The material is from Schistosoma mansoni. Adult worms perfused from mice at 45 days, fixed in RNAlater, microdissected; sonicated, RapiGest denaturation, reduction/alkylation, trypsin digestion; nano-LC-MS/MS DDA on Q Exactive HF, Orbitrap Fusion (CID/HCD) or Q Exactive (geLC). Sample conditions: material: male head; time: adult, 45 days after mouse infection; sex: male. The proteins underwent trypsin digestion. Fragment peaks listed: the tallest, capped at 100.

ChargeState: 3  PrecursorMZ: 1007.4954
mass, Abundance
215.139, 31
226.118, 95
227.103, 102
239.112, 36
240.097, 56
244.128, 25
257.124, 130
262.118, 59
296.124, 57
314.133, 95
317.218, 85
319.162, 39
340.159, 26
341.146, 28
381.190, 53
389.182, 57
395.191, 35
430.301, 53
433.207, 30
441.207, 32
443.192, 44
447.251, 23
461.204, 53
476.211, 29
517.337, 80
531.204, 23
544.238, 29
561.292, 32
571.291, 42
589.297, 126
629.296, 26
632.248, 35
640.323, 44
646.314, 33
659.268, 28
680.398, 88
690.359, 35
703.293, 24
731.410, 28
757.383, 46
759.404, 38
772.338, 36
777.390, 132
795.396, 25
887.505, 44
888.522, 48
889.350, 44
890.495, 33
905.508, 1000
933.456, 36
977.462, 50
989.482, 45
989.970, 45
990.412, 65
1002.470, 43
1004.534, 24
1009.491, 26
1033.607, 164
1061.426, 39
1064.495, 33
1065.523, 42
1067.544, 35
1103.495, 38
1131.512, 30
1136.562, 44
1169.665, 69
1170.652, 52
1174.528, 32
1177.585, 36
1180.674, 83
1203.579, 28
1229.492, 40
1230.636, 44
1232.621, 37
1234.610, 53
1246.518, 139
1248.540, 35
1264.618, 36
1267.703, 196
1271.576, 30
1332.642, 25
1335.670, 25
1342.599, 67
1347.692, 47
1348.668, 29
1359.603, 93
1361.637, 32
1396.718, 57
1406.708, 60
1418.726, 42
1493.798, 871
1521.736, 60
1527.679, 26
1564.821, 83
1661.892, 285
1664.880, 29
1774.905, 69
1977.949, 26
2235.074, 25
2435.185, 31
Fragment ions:
- 317.218: y3 +GLK
- 430.301: y4 +L
- 517.337: y5 +S
- 680.398: y6 +Y
- 905.508: y8 +PQ
- 1033.607: y9 +K
- 1180.674: y10 +F
- 1267.703: y11 +S
- 1493.798: y13 +PE
- 1564.821: y14 +A
- 1661.892: y15 +P
- 257.124: b3 +NAA
- 703.293: b7
- 1246.518: b12
- 1359.603: b13 +L
- 1527.679: b15 +PA
- 887.505: y8-H2O
- 690.359: y12-NH3(2+)
- 239.112: b3-H2O
- 240.097: b3-NH3
- 340.159: b4-H2O
- 341.146: b4-NH3
- 441.207: b5-H2O
- 1229.492: b12-NH3
- 226.118: PQ internal
- 227.103: PE internal
- 244.128: KD internal
- 296.124: PES-H2O internal
- 314.133: PES internal
- 389.182: PQY internal
- 395.191: PAPE internal
- 461.204: PESF internal
- 476.211: PQYS internal
- 589.297: PESFK internal
- 629.296: PAPESF internal
Rank 1: NAATTEDNAKDDLPAPESFKPQYSLGLK (prob. 0.99)
Mods: none
Monoisotopic mass: 3019.4775 Da
Precursor mass error: -4.3 ppm
Explained intensity: 62%
Cleavages seen: 14 of 27
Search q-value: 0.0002